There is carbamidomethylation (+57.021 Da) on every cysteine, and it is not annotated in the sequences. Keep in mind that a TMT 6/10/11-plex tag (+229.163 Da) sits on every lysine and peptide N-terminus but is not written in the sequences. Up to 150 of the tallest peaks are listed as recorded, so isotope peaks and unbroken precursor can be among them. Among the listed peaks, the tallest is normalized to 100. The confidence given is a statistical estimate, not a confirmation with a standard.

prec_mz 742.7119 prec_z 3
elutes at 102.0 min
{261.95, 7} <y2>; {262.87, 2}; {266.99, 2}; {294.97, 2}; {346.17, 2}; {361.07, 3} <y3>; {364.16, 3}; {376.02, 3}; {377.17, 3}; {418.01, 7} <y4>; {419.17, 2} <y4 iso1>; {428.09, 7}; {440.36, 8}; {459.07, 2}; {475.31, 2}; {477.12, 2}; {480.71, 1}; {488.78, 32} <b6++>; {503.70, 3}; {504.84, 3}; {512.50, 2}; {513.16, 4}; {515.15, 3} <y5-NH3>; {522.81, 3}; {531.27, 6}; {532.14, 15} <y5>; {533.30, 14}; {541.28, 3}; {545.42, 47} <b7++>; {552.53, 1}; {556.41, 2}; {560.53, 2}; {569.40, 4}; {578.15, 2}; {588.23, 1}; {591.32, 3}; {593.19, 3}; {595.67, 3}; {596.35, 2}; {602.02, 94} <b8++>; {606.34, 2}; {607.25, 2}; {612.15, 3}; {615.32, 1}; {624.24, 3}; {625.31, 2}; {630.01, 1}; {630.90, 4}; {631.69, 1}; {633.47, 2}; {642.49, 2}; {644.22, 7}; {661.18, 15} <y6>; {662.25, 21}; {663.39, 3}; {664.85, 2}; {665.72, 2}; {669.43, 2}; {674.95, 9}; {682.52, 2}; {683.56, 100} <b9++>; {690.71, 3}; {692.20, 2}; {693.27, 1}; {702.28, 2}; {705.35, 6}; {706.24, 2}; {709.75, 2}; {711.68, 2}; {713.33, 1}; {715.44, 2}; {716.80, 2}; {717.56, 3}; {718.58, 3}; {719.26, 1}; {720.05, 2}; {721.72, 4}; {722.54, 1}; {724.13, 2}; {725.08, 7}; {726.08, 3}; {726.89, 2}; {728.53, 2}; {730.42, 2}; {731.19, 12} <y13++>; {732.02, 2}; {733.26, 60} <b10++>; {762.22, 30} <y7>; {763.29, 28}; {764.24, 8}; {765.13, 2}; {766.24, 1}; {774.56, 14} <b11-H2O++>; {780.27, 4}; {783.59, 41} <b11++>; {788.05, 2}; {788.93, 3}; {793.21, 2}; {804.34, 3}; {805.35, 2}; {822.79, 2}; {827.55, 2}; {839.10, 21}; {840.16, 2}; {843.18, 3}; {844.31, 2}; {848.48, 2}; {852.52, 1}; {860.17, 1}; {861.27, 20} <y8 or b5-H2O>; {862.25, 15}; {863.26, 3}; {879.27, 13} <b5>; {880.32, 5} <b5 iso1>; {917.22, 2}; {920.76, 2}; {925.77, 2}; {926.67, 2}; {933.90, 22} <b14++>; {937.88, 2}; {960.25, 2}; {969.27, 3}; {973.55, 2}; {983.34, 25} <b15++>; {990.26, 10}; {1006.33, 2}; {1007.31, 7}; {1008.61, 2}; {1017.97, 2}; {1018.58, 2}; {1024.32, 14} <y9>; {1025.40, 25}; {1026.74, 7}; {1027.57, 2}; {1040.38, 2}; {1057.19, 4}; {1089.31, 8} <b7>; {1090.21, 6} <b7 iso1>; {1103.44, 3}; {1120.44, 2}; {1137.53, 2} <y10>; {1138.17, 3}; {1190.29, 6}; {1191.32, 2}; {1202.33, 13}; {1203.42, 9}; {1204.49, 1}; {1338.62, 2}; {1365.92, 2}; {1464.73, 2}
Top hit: EEYNNPLIYVTENGVSR (99%)
Modifications: only the fixed ones; Formula: C95[13C]4H153N24[15N]O33; Calculated monoisotopic mass: 2225.1167 Da; Precursor error: -1.3 ppm; Explained intensity: 56%; Bond coverage: 12 of 16; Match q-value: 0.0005; Protein: Lactase/phlorizin hydrolase (Lct, F8VPT3); Species: Mus musculus; Neutral mass: 2225.114 Da; Order taken from the database: E1-N4, S16-R17

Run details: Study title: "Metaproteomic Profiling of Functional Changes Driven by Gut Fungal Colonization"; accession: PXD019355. Origin (species): Mus musculus. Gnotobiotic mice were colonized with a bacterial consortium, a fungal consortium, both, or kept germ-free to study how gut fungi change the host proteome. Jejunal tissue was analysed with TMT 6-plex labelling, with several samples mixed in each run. The protein sample was treated with trypsin for digestion. Acquisition: CID on Orbitrap Fusion Lumos. The fragment scans are low resolution (about ±0.5 m/z).